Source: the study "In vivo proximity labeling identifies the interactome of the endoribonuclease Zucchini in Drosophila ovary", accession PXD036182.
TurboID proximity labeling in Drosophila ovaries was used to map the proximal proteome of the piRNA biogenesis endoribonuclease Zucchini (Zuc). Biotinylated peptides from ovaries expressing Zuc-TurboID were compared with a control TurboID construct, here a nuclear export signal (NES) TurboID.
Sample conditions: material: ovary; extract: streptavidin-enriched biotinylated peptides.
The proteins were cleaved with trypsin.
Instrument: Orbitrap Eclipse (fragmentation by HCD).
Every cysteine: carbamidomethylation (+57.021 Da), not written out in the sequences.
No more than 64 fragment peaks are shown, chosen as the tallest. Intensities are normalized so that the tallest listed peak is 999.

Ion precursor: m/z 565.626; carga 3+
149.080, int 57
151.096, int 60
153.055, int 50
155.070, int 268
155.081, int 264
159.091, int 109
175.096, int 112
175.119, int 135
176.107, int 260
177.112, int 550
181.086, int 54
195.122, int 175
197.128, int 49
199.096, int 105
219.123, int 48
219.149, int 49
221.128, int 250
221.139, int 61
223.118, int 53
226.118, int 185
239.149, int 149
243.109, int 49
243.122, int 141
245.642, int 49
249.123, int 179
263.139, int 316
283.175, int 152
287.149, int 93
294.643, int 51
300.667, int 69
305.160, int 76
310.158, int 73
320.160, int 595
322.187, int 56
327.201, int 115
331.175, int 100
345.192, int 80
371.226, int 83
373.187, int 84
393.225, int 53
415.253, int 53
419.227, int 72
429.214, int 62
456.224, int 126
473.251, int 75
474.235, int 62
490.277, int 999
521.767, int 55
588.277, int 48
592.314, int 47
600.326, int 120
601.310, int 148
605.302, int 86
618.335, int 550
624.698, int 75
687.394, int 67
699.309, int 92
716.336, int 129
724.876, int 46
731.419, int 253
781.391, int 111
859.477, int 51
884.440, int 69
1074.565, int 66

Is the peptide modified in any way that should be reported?
The answer is no.

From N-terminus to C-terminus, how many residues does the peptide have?
Residues: 15.

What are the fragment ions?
{"y1 +R": 175.119, "y2 +F": 322.187, "y3 +A": 393.225, "y4 +P": 490.277, "y4^2": 245.642, "y5 +Q": 618.335, "y6 +I": 731.419, "y7 +Q": 859.477, "y9 +TN": 1074.565, "b2 +FT": 249.123, "b5 +PGA": 474.235, "y2-NH3": 305.160, "y4-NH3": 473.251, "y5-NH3": 601.310, "b5-H2O": 456.224, "a2": 221.128, "int. PGA": 226.118, "int. AFT": 320.160, "int. PGAF": 373.187, "int. PGAFTN": 588.277}

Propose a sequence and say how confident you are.
- FTPGAFTNQIQPAFR [0.99]

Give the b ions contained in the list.
b2 and b5.

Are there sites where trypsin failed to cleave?
The peptide contains none.

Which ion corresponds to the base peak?
The peak at m/z 490.277 belongs to y4, i.e. the last 4 residues (PAFR), charge 1+.